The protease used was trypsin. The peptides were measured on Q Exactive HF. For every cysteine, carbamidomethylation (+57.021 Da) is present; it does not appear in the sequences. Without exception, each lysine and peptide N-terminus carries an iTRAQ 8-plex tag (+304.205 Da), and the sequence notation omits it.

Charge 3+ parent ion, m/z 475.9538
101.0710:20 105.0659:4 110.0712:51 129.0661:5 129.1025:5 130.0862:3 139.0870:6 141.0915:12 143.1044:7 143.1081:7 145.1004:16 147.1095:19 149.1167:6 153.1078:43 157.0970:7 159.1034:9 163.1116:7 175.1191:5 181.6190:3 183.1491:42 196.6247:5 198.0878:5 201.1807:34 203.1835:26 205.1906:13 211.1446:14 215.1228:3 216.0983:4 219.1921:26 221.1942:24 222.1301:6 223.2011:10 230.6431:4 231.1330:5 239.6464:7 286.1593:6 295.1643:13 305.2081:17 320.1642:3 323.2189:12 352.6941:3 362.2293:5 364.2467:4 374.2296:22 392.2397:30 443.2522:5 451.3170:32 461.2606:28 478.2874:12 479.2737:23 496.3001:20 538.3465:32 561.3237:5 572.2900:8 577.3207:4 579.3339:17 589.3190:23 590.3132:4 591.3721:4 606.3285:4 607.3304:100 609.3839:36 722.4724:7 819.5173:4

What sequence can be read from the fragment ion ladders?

Precursor m/z 475.9538, charge 3+, neutral mass 1424.840 Da.

Reading the y ions from the C-terminus, with water plus a proton (19.018) as the start:
y1 451.3170: +432.2992 = K(+304.21)
y2 538.3465: +87.0295 = S
y3 609.3839: +71.0374 = A
y4 722.4724: +113.0885 = L/I
y5 819.5173: +97.0449 = P
MH+ - last y ion: 606.33 = residues left unassigned

b fragments, read from the N-terminus, starting with one proton (1.007):
b1 392.2397: +391.2324 = S with the terminal +304.21
b2 479.2737: +87.0340 = S
b3 607.3304: +128.0567 = Q

The peptide that matches is SSQPLASK, with a calculated mass of 1424.845 Da. The steps do not tell L from I, so the letters chosen there are not shown by the ladders.

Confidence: 0.99
Peak identities: y_1 451.3170, y_2 538.3465, y_3 609.3839, y_4 722.4724, y_5 819.5173, b_1 392.2397, b_2 479.2737, b_3 607.3304, y_3-H2O 591.3721, b_2-H2O 461.2606, b_3-H2O 589.3190, a_1 364.2467, a_3 579.3339, immonium Q 101.0710, whole tag 305.2081